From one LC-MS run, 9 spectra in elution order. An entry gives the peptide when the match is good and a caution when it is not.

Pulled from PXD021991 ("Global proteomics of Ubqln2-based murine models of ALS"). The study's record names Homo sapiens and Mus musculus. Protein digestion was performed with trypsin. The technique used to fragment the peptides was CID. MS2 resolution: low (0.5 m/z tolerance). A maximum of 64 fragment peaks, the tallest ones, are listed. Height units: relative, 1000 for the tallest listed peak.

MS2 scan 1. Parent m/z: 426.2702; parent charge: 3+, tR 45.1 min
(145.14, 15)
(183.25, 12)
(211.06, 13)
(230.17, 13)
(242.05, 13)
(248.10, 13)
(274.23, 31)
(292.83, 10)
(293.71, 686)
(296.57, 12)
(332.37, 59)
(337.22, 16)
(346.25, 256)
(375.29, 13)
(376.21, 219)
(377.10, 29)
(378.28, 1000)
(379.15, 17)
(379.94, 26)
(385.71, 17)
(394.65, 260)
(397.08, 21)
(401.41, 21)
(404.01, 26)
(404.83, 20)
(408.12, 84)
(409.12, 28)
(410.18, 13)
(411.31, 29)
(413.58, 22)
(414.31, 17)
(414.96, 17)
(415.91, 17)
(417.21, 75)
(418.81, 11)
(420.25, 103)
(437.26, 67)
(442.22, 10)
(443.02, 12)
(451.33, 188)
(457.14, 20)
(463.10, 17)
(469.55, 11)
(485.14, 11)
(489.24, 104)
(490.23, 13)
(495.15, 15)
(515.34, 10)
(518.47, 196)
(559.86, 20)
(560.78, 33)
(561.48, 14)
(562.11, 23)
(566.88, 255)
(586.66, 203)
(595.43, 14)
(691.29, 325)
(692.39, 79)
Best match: SGPPRPVPLK[TMT6plex] (very strong, 99%)
Peak labels:
* 376.21 = y1
* 489.24 = y2
* 293.71 = y3++
* 518.47 = y7++
* 566.88 = y8++
* 378.28 = y8+++
* 691.29 = b7
* 346.25 = b7++
* 394.65 = b8++
* 451.33 = b9++
* 420.25 = parent-H2O+++
* 377.10 = y1 isotope
* 490.23 = y2 isotope
* 692.39 = b7 isotope

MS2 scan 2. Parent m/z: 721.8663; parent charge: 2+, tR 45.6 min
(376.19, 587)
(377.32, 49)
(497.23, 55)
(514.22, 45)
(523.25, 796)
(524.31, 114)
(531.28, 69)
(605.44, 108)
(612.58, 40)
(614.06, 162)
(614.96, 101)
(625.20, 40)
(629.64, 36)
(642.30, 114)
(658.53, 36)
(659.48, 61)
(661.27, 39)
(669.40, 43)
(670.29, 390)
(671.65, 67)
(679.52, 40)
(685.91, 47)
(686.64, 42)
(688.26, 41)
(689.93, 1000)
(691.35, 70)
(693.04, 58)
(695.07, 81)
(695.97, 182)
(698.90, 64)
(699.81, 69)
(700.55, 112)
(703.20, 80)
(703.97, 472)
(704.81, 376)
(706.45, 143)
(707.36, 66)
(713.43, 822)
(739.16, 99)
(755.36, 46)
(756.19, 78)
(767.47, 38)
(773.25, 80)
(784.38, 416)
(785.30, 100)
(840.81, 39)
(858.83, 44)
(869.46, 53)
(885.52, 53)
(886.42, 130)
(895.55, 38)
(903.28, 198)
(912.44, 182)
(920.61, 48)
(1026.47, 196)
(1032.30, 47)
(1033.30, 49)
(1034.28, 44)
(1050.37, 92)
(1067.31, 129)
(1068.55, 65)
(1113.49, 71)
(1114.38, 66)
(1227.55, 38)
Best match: TNNSNQNFFK[TMT6plex] (very strong, 99%)
Peak labels:
* 376.19 = y1
* 523.25 = y2
* 670.29 = y3
* 784.38 = y4
* 912.44 = y5
* 1026.47 = y6
* 1113.49 = y7
* 1227.55 = y8
* 531.28 = b5
* 773.25 = b7
* 1067.31 = b9
* 605.44 = y8-H2O++
* 755.36 = b7-H2O
* 756.19 = b7-NH3
* 903.28 = b8-NH3
* 1050.37 = b9-NH3
* 377.32 = y1 isotope
* 524.31 = y2 isotope
* 785.30 = y4 isotope

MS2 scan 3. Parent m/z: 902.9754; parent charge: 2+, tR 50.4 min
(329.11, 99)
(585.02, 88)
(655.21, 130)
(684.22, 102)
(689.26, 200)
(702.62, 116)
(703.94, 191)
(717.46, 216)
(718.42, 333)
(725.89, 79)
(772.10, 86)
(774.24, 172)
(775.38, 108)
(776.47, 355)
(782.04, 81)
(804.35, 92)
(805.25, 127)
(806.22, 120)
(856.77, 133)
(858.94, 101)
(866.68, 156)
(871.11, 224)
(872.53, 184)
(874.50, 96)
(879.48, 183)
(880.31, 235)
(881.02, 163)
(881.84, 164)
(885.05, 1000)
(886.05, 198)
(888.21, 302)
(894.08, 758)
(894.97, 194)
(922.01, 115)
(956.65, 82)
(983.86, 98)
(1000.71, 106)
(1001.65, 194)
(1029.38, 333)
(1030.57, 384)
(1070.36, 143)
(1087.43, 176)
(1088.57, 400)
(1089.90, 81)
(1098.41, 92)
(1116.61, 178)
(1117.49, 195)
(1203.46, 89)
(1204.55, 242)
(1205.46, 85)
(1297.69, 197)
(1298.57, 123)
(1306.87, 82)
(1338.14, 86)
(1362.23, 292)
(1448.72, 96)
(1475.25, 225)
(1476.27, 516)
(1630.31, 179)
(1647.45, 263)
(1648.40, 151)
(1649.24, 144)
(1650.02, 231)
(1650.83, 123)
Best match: [TMT6plex]-VNGTSSPQSPLSTSGR as its M+1 isotope (strong, 90%) or [TMT6plex]-VN[Deamidated]GTSSPQSPLSTSGR (very weak, 5%)
Deamidation and a 13C precursor both add about 1 Da.
Peak labels, taking the likeliest candidate:
* 717.46 = y7
* 804.35 = y8
* 1029.38 = y10
* 1116.61 = y11
* 1203.46 = y12
* 329.11 = b1
* 872.53 = b7
* 1000.71 = b8
* 1087.43 = b9
* 1297.69 = b11
* 1298.57 = b11 isotope

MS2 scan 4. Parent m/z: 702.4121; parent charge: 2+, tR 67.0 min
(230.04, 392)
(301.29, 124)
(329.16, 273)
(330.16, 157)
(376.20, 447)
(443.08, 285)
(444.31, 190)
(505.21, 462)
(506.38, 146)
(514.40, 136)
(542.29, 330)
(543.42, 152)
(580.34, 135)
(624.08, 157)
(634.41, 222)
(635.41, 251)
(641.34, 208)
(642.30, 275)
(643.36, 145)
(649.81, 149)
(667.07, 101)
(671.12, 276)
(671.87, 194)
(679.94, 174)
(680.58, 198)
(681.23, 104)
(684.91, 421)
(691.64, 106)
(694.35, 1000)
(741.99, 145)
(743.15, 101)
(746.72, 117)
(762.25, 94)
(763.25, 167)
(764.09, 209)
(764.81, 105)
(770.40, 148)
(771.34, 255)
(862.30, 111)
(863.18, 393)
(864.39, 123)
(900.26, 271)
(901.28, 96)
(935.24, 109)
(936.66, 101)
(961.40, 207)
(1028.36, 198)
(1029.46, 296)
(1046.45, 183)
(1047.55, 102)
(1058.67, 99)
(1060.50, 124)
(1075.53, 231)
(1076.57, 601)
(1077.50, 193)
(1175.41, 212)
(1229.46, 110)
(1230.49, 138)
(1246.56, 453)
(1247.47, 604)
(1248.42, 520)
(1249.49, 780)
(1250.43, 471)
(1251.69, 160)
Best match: [TMT6plex]-VNVVEQ[Deamidated]EK[TMT6plex] (very strong, 98%)
Peak labels:
* 376.20 = y1
* 505.21 = y2
* 634.41 = y3
* 763.25 = y4
* 862.30 = y5
* 961.40 = y6
* 1075.53 = y7
* 329.16 = b1
* 443.08 = b2
* 542.29 = b3
* 641.34 = b4
* 770.40 = b5
* 1028.36 = b7
* 694.35 = parent-NH3++
* 506.38 = y2 isotope
* 543.42 = b3 isotope

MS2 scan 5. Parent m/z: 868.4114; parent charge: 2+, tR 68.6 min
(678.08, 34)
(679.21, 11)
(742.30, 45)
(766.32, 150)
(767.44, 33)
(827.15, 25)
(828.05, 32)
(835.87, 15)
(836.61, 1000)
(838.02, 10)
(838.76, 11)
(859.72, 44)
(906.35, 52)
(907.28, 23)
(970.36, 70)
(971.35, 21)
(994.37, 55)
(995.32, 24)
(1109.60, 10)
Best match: [TMT6plex]-SM[Oxidation]YDLDGNGYISR (moderate, 80%)
Peak labels:
* 766.32 = y7
* 994.37 = y9
* 742.30 = b4
* 970.36 = b6
* 767.44 = y7 isotope
* 971.35 = b6 isotope
* 995.32 = y9 isotope

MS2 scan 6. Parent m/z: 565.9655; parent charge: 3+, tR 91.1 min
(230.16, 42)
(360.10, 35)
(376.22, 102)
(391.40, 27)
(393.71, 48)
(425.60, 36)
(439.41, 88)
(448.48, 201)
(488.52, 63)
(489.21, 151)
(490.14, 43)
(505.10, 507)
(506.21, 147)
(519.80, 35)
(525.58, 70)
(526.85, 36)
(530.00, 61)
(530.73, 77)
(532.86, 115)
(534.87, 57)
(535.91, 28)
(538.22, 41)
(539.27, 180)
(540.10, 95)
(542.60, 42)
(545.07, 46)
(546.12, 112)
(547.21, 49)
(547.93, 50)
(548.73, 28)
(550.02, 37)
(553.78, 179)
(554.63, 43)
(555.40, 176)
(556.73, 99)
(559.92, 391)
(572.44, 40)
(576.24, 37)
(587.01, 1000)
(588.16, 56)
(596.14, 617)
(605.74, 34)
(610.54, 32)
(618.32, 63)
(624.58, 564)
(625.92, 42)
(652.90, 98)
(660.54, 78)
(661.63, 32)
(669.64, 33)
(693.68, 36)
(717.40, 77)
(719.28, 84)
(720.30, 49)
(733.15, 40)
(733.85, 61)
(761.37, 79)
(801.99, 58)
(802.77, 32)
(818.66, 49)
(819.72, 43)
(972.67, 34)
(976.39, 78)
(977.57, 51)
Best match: [TMT6plex]-QLM[Oxidation]C[Carbamidomethyl]VVTLGGESR as its M+1 isotope (very strong, 99%)
Peak labels:
* 505.10 = y5
* 719.28 = y7
* 360.10 = y7++
* 439.41 = b5++
* 976.39 = b6
* 489.21 = b6++
* 596.14 = b8++
* 624.58 = b9++
* 652.90 = b10++
* 587.01 = b8-H2O++
* 539.27 = y10++ or b7++
* 559.92 = parent-H2O+++
* 506.21 = y5 isotope
* 720.30 = y7 isotope
* 977.57 = b6 isotope

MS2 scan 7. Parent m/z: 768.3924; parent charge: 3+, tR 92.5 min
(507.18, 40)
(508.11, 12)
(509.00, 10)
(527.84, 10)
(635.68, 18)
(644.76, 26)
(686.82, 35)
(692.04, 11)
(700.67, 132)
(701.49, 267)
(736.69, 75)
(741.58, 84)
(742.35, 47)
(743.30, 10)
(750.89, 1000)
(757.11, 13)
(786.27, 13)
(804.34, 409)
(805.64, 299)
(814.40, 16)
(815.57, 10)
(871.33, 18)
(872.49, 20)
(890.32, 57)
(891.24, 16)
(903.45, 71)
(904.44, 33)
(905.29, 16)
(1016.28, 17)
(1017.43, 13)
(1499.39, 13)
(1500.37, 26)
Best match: [TMT6plex]-ASANLGQGSGSQLVPTVC[Carbamidomethyl]N[Deamidated]GR (strong, 85%)
Peak labels:
* 507.18 = y4
* 804.34 = y7
* 903.45 = y8
* 700.67 = b13++
* 750.89 = b14++
* 741.58 = b14-H2O++
* 508.11 = y4 isotope
* 904.44 = y8 isotope

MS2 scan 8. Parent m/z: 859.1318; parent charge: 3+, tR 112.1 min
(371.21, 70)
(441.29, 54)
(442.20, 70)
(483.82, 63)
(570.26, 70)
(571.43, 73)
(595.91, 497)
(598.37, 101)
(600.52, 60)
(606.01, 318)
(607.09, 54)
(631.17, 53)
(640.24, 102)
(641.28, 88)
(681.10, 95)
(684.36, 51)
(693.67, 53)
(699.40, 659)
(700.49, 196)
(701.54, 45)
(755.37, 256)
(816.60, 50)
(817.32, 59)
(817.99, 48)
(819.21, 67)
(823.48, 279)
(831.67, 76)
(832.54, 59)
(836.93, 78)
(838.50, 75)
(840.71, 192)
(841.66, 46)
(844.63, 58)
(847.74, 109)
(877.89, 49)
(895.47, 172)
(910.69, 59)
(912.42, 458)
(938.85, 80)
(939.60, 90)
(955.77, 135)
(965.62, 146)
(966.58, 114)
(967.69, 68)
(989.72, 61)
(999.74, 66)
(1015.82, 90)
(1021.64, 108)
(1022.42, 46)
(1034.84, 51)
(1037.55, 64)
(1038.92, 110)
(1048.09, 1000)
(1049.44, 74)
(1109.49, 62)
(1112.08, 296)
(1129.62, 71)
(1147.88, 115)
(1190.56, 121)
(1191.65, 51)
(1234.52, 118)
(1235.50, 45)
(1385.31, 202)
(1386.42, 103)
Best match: [TMT6plex]-QTPQAPSGLM[Oxidation]EPPTPVTPVVQR (strong, 90%)
Peak labels:
* 598.37 = y5
* 699.40 = y6
* 895.47 = y8
* 1190.56 = y11
* 595.91 = y11++
* 684.36 = b4
* 755.37 = b5
* 840.71 = b14++
* 938.85 = b16++
* 441.29 = b2-H2O
* 442.20 = b2-NH3
* 700.49 = y6 isotope
* 1191.65 = y11 isotope

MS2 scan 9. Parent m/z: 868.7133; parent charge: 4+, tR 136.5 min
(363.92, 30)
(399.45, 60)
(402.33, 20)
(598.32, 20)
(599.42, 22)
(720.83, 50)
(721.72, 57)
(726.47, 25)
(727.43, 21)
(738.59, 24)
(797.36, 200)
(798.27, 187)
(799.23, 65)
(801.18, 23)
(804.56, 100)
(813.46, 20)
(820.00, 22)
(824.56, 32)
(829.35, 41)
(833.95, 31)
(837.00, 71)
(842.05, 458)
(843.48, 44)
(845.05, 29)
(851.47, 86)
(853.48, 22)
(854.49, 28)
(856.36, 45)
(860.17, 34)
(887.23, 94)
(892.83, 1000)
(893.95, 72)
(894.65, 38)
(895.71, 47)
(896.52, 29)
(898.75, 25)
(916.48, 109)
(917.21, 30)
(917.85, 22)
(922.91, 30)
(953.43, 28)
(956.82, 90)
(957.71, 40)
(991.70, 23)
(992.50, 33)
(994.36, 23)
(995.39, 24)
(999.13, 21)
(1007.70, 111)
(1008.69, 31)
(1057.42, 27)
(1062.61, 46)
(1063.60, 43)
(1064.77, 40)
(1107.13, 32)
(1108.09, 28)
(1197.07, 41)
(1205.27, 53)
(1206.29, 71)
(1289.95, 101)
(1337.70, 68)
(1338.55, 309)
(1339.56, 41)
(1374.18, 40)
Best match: [TMT6plex]-TAPVQAPPAPVTVTETPEPAMPSGVYRPPGAR as its M+1 isotope (very weak, 30%)
Peak labels:
* 956.82 = y18++
* 1107.13 = y21++
* 1205.27 = y23++
* 1337.70 = y26++
* 402.33 = b2
* 598.32 = b4
* 726.47 = b5
* 797.36 = b6
* 894.65 = b7
* 1062.61 = b9